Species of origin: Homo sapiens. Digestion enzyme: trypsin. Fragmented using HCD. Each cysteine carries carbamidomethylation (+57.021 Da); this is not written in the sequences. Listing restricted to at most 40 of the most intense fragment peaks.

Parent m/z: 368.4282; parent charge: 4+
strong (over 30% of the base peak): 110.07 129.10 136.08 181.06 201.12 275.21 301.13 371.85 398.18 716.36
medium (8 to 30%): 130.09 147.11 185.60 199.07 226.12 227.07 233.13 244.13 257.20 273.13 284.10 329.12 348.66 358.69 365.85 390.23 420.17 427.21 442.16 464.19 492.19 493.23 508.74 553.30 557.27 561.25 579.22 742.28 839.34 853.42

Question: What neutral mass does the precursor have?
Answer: Take the m/z, subtract 1.00728, multiply what remains by 4, and you get 1469.684 Da.

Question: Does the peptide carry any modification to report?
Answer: No modification to report.

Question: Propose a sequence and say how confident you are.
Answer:
1. EDLPYHYYDKK	0.99

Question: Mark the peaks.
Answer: 147.11: y1; 275.21: y2; 390.23: y3; 553.30: y4; 716.36: y5; 358.69: y5^2+; 853.42: y6; 427.21: y6^2+; 508.74: y7^2+; 557.27: y8^2+; 371.85: y8^3+; 129.10: y1-18; 130.09: y1-17; 257.20: y2-18; 227.07: b2-18; 244.13: internal-DK; 273.13: internal-YH-28; 301.13: internal-YH; 398.18: internal-PYH; 442.16: internal-YYD; 464.19: internal-YHY; 561.25: internal-PYHY; 579.22: internal-HYYD; 839.34: internal-PYHYYD; 110.07: immonium H; 136.08: immonium Y

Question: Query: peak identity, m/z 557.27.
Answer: Peak m/z 557.27 -> y8^2+: the last 8 residues (PYHYYDKK), charge 2+.

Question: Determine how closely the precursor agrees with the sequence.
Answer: The calculated value is m/z 368.4280, and the resulting error is +0.7 ppm.